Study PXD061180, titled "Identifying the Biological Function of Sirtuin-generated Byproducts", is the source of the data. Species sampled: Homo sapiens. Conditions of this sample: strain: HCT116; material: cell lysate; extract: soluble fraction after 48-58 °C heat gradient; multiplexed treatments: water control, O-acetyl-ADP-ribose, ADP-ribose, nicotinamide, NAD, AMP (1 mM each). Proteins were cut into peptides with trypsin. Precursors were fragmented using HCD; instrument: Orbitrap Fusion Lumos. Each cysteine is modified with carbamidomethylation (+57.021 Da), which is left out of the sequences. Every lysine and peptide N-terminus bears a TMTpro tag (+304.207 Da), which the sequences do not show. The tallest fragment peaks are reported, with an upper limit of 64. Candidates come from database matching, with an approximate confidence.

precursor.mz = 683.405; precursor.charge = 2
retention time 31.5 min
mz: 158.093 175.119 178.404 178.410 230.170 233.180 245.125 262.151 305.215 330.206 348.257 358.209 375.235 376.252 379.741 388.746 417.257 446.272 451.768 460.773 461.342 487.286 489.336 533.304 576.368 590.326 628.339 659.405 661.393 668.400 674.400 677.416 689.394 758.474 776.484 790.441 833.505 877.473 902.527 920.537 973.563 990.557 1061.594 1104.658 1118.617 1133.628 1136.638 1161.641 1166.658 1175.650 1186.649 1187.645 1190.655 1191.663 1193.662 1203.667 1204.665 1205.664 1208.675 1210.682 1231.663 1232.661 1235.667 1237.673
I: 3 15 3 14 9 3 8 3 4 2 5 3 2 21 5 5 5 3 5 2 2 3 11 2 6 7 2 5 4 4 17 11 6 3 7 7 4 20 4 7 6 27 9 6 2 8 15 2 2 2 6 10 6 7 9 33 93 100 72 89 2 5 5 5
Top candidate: ALSTVGSAISR
Match confidence: confident
Next best: n/a
Elemental formula: C52[13C]7H105N15[15N]2O19
Cleavages seen: 10 of 10
Source protein: Tumor protein D54 (TPD52L2, O43399)
Position in protein: 143-153
Organism: Homo sapiens
Neutral mass: 1364.795 Da
Peak assignments: 175.119 y1 | 262.151 y2 | 375.235 y3 | 446.272 y4 | 533.304 y5 | 590.326 y6 | 689.394 y7 | 790.441 y8 | 877.473 y9 | 990.557 y10 | 376.252 b1 | 489.336 b2 | 576.368 b3 | 677.416 b4 | 776.484 b5 | 833.505 b6 | 920.537 b7 | 1104.658 b9 | 158.093 y1-NH3 | 245.125 y2-NH3 | 358.209 y3-NH3 | 659.405 b4-H2O | 758.474 b5-H2O | 902.527 b7-H2O | 973.563 b8-H2O | 348.257 a1 | 461.342 a2 | 674.400 precursor-H2O++ | 305.215 whole tag